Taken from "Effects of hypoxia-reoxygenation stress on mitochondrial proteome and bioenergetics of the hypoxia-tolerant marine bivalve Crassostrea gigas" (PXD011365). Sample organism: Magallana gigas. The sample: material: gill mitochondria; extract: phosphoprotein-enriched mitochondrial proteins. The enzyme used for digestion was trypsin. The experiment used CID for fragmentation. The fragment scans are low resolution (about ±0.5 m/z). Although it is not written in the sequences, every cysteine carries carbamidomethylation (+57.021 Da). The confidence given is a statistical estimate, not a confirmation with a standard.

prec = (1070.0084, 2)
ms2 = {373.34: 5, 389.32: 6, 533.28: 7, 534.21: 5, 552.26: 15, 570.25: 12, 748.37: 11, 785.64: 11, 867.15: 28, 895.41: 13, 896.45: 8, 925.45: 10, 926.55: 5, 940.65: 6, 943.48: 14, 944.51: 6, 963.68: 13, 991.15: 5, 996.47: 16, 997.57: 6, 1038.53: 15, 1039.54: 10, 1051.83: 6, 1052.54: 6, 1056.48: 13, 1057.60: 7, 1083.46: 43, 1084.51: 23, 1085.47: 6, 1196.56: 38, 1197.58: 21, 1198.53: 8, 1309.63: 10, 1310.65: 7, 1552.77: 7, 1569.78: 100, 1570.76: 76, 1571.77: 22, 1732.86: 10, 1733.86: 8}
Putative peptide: SATFYPYIISTFNTCPEK [almost certain]
PTMs: only the fixed ones; Precursor mass error: -0.4 ppm; Explained intensity: 90%; Bonds covered: 12 of 17; Observed mass: 2138.002 Da
Interpreted peaks: 1569.78 [y13+] | 1570.76 [y13+ 13C] | 1083.46 [y9+] | 1196.56 [y10+] | 867.15 [y14++] | 1084.51 [y9+ 13C] | 1197.58 [y10+ 13C] | 996.47 [y8+] | 1038.53 [b9-H2O+] | 552.26 [b5-H2O+] | 943.48 [b8+] | 895.41 [y7+] | 1056.48 [b9+] | 570.25 [b5+] | 785.64 [y13++] | 748.37 [y6+] | 925.45 [b8-H2O+] | 1732.86 [y14+] | 1039.54 [b9-H2O+ 13C] | 1309.63 [y11+] | 1733.86 [y14+ 13C] | 896.45 [y7+ 13C] | 1310.65 [y11+ 13C] | 1552.77 [y13-NH3+] | 1057.60 [b9+ 13C] | 533.28 [y4+] | 389.32 [b4-H2O+] | 997.57 [y8+ 13C] | 944.51 [b8+ 13C] | 940.65 [y15++] | 991.15 [y16++] | 926.55 [b8-H2O+ 13C] | 373.34 [y3+]